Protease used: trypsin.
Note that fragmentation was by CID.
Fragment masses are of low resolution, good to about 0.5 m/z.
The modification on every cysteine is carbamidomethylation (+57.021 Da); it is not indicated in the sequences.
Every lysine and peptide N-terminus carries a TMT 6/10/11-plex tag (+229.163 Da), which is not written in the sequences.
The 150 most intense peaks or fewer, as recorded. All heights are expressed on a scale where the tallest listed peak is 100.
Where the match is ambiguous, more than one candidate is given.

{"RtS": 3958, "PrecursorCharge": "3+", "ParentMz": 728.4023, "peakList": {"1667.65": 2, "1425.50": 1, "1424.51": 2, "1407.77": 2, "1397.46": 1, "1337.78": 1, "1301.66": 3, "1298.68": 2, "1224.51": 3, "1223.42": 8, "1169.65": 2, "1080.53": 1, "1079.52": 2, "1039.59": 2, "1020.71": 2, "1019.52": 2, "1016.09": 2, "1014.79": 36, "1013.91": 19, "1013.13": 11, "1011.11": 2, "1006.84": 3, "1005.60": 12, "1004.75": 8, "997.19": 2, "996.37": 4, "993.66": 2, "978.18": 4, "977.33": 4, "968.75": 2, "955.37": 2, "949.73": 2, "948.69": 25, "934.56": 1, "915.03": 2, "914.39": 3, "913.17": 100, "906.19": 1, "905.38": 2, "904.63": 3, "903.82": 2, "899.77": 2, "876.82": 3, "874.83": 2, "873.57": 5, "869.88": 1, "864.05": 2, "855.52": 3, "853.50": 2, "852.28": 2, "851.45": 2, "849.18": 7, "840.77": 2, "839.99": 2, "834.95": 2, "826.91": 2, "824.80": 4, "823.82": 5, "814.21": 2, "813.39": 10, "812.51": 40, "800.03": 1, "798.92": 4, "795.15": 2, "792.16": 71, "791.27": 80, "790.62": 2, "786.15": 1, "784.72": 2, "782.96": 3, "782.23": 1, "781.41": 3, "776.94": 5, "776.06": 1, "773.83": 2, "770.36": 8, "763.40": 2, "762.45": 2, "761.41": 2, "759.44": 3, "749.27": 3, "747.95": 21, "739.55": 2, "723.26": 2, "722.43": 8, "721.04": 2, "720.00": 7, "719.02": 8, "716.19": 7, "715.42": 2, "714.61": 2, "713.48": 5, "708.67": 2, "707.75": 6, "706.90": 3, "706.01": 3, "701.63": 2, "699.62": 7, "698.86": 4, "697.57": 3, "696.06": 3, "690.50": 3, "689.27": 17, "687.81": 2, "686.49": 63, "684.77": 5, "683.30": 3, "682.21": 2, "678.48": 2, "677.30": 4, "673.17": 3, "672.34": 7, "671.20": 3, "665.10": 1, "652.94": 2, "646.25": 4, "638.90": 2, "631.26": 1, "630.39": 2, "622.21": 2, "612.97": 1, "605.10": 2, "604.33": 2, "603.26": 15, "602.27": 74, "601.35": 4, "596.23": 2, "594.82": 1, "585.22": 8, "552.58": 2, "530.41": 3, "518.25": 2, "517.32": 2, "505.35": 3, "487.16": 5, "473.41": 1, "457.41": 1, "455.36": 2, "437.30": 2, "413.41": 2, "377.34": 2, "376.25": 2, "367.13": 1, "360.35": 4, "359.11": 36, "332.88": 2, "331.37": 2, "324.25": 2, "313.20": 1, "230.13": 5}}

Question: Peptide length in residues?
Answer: 16 amino acid residues.

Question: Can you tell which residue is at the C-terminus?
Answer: The residue is arginine (R).

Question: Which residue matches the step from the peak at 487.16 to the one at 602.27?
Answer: Here the gap is 115.11, a match for aspartate (D) with its residue mass of 115.03.

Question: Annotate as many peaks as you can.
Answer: 715.42 = y7 | 812.51 = y8 | 1169.65 = y9 | 699.62 = y11++ | 747.95 = y12++ | 791.27 = y13++ | 487.16 = b2 | 602.27 = b3 | 689.27 = b4 | 686.49 = b8++ | 798.92 = b11++ | 948.69 = b14++ | 1004.75 = b15++ | 672.34 = b4-NH3 | 359.11 = y3 or b1 | 913.17 = y15++ or b13++ | 722.43 = p-H2O+++ | 603.26 = b3 iso1 | 673.17 = b4-NH3 iso1 | 813.39 = y8 iso1

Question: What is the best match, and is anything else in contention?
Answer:
  EQDSPPMKPGALDAIR, probability 99%